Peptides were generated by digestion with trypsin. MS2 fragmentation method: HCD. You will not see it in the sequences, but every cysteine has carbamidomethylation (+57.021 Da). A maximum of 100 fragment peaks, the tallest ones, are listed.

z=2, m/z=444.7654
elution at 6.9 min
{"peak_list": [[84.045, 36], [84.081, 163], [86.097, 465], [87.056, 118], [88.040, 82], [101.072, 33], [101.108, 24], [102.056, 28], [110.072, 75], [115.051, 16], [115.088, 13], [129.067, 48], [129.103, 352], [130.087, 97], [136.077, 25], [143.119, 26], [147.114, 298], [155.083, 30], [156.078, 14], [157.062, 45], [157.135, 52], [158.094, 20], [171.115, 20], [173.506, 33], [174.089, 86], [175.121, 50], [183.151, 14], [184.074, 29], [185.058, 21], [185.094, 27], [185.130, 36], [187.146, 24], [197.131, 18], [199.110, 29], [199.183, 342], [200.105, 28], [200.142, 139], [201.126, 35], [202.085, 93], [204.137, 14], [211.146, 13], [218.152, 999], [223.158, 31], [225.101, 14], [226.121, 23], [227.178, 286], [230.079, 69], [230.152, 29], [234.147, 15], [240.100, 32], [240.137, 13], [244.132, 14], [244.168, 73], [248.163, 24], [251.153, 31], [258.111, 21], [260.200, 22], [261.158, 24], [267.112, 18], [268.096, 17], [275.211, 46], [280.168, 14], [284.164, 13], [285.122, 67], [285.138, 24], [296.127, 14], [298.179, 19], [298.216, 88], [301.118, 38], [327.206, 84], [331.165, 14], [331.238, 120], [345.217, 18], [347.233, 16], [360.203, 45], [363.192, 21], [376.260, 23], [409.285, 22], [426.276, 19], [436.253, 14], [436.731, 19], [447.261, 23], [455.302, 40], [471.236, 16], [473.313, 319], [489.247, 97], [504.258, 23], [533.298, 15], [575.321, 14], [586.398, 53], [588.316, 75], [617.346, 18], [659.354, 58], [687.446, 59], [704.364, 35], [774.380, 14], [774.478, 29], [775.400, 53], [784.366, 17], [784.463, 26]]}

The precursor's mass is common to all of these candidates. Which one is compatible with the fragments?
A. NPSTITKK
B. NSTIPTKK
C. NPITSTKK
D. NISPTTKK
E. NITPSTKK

Candidate B.

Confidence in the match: confident
Peak annotations: y_1 = 147.114, y_2 = 275.211, y_3 = 376.260, y_4 = 473.313, y_5 = 586.398, y_6 = 687.446, y_7 = 774.478, b_2 = 202.085, y_1-H2O = 129.103, y_1-NH3 = 130.087, y_4-H2O = 455.302, b_2-H2O = 184.074, b_2-NH3 = 185.058, b_3-H2O = 285.122, a_1 = 87.056, a_2 = 174.089, p-NH3^2 = 436.253, internal PTK = 327.206, imm(K-NH3) = 84.081, imm(L/I) = 86.097, imm(K) = 101.108